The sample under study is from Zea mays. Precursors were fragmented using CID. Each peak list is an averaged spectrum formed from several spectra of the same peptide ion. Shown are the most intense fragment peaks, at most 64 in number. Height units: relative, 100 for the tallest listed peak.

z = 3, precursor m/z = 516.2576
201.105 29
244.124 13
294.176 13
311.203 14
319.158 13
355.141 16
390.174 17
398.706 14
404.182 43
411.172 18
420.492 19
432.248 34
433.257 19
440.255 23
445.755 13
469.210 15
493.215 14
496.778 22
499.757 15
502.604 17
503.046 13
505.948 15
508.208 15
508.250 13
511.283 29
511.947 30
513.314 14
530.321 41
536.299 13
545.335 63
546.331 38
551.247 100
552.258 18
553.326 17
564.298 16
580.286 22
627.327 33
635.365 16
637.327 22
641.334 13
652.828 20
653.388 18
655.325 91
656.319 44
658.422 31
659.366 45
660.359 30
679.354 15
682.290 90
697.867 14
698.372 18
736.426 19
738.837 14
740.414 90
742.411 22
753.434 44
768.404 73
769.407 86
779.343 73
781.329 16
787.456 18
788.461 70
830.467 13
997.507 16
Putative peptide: RPWASGLPMFN[Deamidated]GGR
Estimated probability: 0.99
Modifications: deamidation on N11; Elemental formula: C69H103N21O18S; Calculated monoisotopic mass: 1545.7511 Da; Matched intensity: 37%; Backbone bonds with an ion: 5 of 13
Identified fragments: 404.182 is y4, 551.247 is y5, 682.290 is y6, 779.343 is y7, 390.174 is y7++, 655.325 is b6, 768.404 is b7, 580.286 is b5-H2O, 319.158 is b6-H2O++, 627.327 is a6, 740.414 is a7, 552.258 is y5 isotope, 656.319 is b6 isotope